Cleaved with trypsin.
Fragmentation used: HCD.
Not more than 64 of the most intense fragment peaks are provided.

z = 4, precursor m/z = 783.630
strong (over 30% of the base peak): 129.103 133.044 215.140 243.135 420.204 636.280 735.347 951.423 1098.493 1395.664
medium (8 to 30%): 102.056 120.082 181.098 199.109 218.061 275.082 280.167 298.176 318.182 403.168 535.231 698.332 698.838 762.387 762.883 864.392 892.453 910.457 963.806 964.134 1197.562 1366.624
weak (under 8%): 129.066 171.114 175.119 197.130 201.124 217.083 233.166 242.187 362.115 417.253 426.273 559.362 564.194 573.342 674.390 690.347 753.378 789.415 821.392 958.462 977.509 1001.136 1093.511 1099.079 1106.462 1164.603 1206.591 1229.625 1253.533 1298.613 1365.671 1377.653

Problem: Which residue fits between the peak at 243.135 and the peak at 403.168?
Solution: Observed difference: 160.033. Matching residue: cysteine (C) with carbamidomethylation. Residue mass: 160.031.

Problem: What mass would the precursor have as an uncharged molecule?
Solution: It is 3130.491 Da, since (m/z − 1.00728) × 4 gives that value.

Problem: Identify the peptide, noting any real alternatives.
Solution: LEC(cam)GGSAMEDKGLFIKPTVFSEVTDNMR - 0.99

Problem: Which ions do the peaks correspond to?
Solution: 102.06 = Imm-E, 120.08 = Imm-F, 133.04 = Imm-C(cam), 171.11 = internal GL, 175.12 = y1, 181.10 = internal PT-18, 199.11 = internal PT, 201.12 = internal TV, 215.14 = a2, 217.08 = internal SE, 218.06 = internal C(cam)G, 242.19 = internal IK, 243.14 = b2, 275.08 = internal C(cam)GG, 280.17 = internal PTV-18, 298.18 = internal PTV, 318.18 = internal GLF, 362.12 = internal C(cam)GGS, 403.17 = b3, 420.20 = y3, 426.27 = internal KPTV, 535.23 = y4, 636.28 = y5, 698.33 = y12^2, 698.84 = y12^2 iso1, 735.35 = y6, 753.38 = y13-18^2, 762.39 = y13^2, 762.88 = y13^2 iso1, 864.39 = y7, 892.45 = y15^2, 910.46 = y25^3, 951.42 = y8, 963.81 = y26^3, 964.13 = y26^3 iso1, 977.51 = y17^2, 1098.49 = y9, 1099.08 = y19^2, 1197.56 = y10, 1298.61 = y11, 1377.65 = y12-18, 1395.66 = y12

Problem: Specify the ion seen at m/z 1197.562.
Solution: m/z 1197.562 is identified as y10, representing the last 10 residues (VFSEVTDNMR), charge 1+.